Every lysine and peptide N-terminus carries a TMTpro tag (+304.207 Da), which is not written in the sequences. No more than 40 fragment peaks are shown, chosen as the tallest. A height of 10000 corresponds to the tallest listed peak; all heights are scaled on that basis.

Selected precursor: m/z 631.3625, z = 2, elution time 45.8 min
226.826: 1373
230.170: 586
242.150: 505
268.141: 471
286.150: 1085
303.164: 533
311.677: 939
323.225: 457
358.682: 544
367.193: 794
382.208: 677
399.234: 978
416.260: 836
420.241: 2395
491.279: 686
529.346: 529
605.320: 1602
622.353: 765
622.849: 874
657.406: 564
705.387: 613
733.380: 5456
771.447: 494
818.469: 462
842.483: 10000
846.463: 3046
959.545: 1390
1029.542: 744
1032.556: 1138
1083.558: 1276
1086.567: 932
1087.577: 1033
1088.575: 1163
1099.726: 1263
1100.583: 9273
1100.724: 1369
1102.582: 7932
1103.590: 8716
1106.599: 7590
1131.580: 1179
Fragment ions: y(2)-NH3 = 286.150; y(3)-NH3 = 399.234; y(3) = 416.260; b(1) = 420.241; b(2) = 491.279; y(4) = 529.346; b(3) = 605.320; p-H2O++ = 622.353; p-NH3++ = 622.849; y(5) = 657.406; a(4) = 705.387; b(4) = 733.380; y(6) = 771.447; a(5) = 818.469; y(7) = 842.483; b(5) = 846.463; b(6) = 959.545
Putative peptide: DANQILQR (0.99)
PTMs: only the fixed ones
Molecular formula: C47[13C]7H93N15[15N]2O17
Monoisotopic mass: 1260.7111 Da
Mass error: -0.5 ppm
Bonds covered: 6 of 7
From protein: Putative transferase (Bd3156, Q6MIJ9)
Protein's organism: Bdellovibrio bacteriovorus
Measured neutral mass: 1260.710 Da
Order not shown by the fragments: Q7-R8

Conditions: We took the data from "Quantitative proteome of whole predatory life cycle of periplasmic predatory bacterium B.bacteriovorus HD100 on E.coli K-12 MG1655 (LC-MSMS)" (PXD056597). The sample was taken from Bdellovibrio bacteriovorus HD100. The sample: strain: HD100 and K-12 MG1655; material: cell pellet; genotype: wild type; medium: Ca/HEPES buffer. Proteins were proteolysed with trypsin. The mass spectrometer used for acquisition was Orbitrap Fusion Lumos.